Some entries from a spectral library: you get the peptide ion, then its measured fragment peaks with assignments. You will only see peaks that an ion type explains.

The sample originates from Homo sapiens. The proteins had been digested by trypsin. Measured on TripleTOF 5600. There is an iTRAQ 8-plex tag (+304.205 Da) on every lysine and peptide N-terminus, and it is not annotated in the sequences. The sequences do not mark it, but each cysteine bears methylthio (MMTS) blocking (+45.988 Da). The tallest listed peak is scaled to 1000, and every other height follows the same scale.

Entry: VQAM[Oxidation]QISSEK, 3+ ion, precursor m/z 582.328
305.211;347 "tag ion"
404.280;604 "b1+"
451.316;1000 "y1+"
532.333;507 "b2+"
562.345;230 "y2-H2O+"
580.354;427 "y2+"
603.387;445 "b3+"
754.419;588 "y4+"
878.479;319 "b5+"
Confidence: 0.99